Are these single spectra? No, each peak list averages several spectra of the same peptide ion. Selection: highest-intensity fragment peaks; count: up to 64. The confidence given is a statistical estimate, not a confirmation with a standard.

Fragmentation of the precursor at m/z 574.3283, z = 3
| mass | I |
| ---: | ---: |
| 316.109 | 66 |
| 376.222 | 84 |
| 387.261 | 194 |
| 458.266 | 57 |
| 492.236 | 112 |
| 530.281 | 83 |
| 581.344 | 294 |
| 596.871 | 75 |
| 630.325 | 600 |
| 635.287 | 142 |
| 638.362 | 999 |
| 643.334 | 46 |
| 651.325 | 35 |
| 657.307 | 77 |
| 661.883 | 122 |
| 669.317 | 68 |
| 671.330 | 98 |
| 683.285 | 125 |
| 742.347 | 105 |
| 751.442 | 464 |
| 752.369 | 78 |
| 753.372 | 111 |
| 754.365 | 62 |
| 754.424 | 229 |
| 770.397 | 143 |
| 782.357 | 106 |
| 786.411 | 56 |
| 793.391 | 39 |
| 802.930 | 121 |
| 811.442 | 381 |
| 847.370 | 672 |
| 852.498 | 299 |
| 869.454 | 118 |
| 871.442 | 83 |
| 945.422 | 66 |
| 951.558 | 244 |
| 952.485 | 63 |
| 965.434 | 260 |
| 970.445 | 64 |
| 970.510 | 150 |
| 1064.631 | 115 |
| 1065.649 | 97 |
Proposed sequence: VNDAEKLVTIGGHVLR
Match probability: 99%
Mods: none; Elemental formula: C75H129N23O23; Theoretical neutral mass: 1719.9632 Da; Residues whose order the peaks leave open: D3-E5, G12-H13, V14-R16
Identified fragments: y3 = 387.261 | y5 = 581.344 | y6 = 638.362 | y7 = 751.442 | y7^2 = 376.222 | y8 = 852.498 | y9 = 951.558 | y10 = 1064.631 | y11^2 = 596.871 | y14^2 = 754.424 | y15^2 = 811.442 | b6 = 657.307 | b7 = 770.397 | b8 = 869.454 | b9 = 970.510 | y15-17^2 = 802.930 | b7-18 = 752.369 | b7-17 = 753.372 | b9-18 = 952.485 | internal-DAE = 316.109 | b7-17 isotope = 754.365 | y10 isotope = 1065.649

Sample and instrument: Sample source (organism): Zea mays. Frag. method: CID.